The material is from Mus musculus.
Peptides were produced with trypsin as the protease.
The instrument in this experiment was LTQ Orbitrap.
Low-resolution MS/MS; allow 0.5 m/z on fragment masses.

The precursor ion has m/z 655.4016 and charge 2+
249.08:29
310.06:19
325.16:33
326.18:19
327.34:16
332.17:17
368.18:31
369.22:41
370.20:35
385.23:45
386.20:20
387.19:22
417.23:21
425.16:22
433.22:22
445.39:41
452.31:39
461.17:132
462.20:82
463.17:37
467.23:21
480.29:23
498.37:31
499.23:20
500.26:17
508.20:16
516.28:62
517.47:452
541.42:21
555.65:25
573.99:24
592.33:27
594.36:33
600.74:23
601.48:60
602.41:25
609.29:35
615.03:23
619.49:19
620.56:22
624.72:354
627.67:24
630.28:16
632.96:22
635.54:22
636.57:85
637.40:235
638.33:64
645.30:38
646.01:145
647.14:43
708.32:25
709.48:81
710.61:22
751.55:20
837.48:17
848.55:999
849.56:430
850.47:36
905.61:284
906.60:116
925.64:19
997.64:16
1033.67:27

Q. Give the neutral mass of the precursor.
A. The neutral mass is 1308.789 Da, from (m/z − 1.00728) × 2.

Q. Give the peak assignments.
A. 385.23 is y3 +PLR; 498.37 is y4 +L; 848.55 is y8; 1033.67 is y9 +K[Carbamidomethyl]; 517.47 is y9 2+; 573.99 is y10 2+ +L; 368.18 is y3-NH3; 480.29 is y4-H2O; 445.39 is b3-NH3; 541.42 is b4-H2O; 249.08 is a2; 849.56 is y8 isotope

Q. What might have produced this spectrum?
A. YLK[Carbamidomethyl]PVPGLPLR
Estimated confidence: strong, 85%
Runners-up: another sequence or form (very weak, 15%)

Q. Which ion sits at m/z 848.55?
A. m/z 848.55: y8, the last 8 residues (PVPGLPLR), charge 1+.

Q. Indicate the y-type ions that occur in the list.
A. y3, y4, y8, y9 and y10.

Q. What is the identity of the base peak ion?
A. Peak m/z 848.55 -> y8: the last 8 residues (PVPGLPLR), charge 1+.

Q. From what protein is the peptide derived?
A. PDZ domain-containing protein 8 (Pdzd8, B9EJ80), residues 47 to 57.